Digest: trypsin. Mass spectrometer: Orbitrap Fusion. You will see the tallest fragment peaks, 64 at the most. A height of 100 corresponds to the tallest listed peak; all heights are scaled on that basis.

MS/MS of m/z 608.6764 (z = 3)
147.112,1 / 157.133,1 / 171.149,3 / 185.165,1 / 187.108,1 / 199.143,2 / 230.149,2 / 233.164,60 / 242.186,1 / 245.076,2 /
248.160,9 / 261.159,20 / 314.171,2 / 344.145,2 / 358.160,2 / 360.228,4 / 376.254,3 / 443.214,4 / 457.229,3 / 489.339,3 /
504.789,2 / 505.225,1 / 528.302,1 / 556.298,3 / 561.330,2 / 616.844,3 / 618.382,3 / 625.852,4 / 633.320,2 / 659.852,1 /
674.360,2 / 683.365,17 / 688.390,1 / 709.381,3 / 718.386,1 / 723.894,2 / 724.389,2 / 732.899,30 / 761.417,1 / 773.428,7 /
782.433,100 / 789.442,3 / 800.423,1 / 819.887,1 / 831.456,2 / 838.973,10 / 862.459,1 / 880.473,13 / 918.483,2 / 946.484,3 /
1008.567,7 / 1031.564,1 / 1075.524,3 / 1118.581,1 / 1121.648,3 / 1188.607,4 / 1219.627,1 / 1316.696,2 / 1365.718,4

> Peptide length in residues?
Its length is 15 residues.

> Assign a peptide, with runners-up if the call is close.
1. FIVVDELKFDEIKTK, probability 0.99

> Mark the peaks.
{"782.43": "y13^2", "233.16": "a2", "732.90": "y12^2", "261.16": "b2", "683.37": "y11^2", "880.47": "y7", "838.97": "y14^2", "248.16": "y2", "1008.57": "y8", "773.43": "y13-H2O^2", "360.23": "b3", "625.85": "y10^2", "443.21": "int VVDE", "1365.72": "y11", "618.38": "y5", "1121.65": "y9", "171.15": "int VV-CO", "616.84": "y10-H2O^2", "376.25": "y3", "489.34": "y4", "457.23": "int VDEL", "230.15": "y2-H2O", "199.14": "int VV", "245.08": "int DE", "358.16": "int DEL", "561.33": "y9^2", "344.15": "int VDE", "314.17": "int VVD", "504.79": "y8^2", "724.39": "y12-NH3^2", "723.89": "y12-H2O^2", "674.36": "y11-H2O^2", "862.46": "y7-H2O", "147.11": "y1", "242.19": "int LK", "505.23": "int FDEI"}

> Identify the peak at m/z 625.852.
m/z 625.852 represents y10^2, namely the last 10 residues (ELKFDEIKTK), charge 2+.

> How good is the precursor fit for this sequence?
The error is -0.4 ppm relative to the theoretical m/z of 608.6766.

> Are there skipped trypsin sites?
2 in total, after K8 and K13.